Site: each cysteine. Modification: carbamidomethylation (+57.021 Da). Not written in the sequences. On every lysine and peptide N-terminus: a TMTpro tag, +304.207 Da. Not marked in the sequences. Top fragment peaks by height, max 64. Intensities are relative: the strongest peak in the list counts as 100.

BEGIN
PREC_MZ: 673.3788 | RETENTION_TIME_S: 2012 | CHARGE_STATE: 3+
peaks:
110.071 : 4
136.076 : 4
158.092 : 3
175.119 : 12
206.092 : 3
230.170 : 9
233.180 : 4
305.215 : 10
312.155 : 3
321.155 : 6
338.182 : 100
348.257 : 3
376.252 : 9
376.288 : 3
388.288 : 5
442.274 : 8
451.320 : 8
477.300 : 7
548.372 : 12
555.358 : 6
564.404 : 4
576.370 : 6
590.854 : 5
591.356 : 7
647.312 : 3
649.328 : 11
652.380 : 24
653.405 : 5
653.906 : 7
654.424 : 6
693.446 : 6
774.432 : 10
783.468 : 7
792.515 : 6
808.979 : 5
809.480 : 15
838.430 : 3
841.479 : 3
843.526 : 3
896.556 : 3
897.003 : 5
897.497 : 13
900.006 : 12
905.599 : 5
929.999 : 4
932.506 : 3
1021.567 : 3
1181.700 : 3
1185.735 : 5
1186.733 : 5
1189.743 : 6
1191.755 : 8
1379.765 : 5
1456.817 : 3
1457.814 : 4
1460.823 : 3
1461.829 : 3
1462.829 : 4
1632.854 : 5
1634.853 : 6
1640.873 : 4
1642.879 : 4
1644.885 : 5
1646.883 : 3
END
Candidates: {"ATVM[+15.9949]DVKPVDYR": "99%"}
PTMs: oxidation on M4
Formula: C77[13C]14H150N18[15N]4O26S
Calculated monoisotopic mass: 2017.1163 Da
Error: -0.9 ppm
Intensity explained: 46%
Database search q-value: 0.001
Protein: Replication protein A 70 kDa DNA-binding subunit (RPA1, P27694)
Residues: 589-600
Protein's organism: Homo sapiens
Neutral mass: 2017.115 Da
Order not fixed by the main ion series: M4-D5, V6-K7, P8-V9
Annotation: 338.18 y2; 175.12 y1; 548.37 a3; 649.33 y5; 305.22 whole tag; 774.43 b5-64; 376.25 b1; 783.47 b9^2+; 477.30 b2; 591.36 y7^2+ isotope; 321.16 y2-17; 576.37 b3; 590.85 y7^2+; 136.08 imm Y; 1642.88 y11; 348.26 a1; 158.09 y1-17; 838.43 b5; 312.16 int. PVD

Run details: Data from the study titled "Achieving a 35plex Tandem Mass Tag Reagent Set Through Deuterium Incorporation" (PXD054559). The sample analysed here came from Homo sapiens. Recorded for this sample: material: cells. The peptides come from proteins digested with trypsin. Fragmentation type: HCD.